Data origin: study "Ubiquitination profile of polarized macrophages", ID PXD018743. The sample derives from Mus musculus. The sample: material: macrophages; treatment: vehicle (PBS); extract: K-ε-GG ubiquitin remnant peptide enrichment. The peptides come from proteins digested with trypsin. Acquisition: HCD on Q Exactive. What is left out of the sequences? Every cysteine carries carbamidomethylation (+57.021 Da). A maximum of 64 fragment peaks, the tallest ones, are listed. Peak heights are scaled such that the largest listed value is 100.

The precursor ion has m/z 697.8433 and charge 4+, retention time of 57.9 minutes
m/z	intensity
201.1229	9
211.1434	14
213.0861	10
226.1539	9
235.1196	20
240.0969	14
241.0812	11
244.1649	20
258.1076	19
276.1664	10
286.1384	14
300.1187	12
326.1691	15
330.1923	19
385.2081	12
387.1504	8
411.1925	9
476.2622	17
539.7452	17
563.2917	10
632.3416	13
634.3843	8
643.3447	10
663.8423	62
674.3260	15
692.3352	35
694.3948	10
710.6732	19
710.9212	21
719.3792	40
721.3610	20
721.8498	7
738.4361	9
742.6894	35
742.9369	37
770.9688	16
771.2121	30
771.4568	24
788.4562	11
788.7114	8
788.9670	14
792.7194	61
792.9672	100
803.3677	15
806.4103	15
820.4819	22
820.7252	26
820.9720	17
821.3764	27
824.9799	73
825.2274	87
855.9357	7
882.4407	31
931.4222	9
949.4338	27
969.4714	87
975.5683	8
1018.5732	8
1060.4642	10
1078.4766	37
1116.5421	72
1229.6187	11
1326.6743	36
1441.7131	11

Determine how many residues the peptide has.
Number of residues: 23.

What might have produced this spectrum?
HPLQSEEQEVGIDPLFSYSNK(gg)TR
Probability: 99%

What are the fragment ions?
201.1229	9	unknown
211.1434	14	internal PL
213.0861	10	internal DP
226.1539	9	unknown
235.1196	20	b2
240.0969	14	internal EQ-H2O
241.0812	11	unknown
244.1649	20	unknown
258.1076	19	internal EQ
276.1664	10	y2
286.1384	14	internal EVG
300.1187	12	unknown
326.1691	15	internal IDP
330.1923	19	b3-H2O
385.2081	12	internal VGID
387.1504	8	internal EEQ
411.1925	9	b7 2+
476.2622	17	b4
539.7452	17	b9 2+
563.2917	10	b5
632.3416	13	y4
634.3843	8	unknown
643.3447	10	unknown
663.8423	62	y10 2+
674.3260	15	b12 2+
692.3352	35	b6
694.3948	10	unknown
710.6732	19	unknown
710.9212	21	unknown
719.3792	40	y5
721.3610	20	y11 2+
721.8498	7	unknown
738.4361	9	unknown
742.6894	35	y18 3+
742.9369	37	unknown
770.9688	16	unknown
771.2121	30	unknown
771.4568	24	unknown
788.4562	11	unknown
788.7114	8	unknown
788.9670	14	unknown
792.7194	61	unknown
792.9672	100	unknown
803.3677	15	b7-H2O
806.4103	15	y13 2+
820.4819	22	unknown
820.7252	26	unknown
820.9720	17	unknown
821.3764	27	b7
824.9799	73	unknown
825.2274	87	unknown
855.9357	7	y14 2+
882.4407	31	y6
931.4222	9	b8-H2O
949.4338	27	b8
969.4714	87	y7
975.5683	8	unknown
1018.5732	8	unknown
1060.4642	10	b9-H2O
1078.4766	37	b9
1116.5421	72	y8
1229.6187	11	y9
1326.6743	36	y10
1441.7131	11	y11

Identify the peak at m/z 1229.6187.
m/z 1229.6187 is assigned as y9, that is, the last 9 residues (LFSYSNKTR), charge 1+.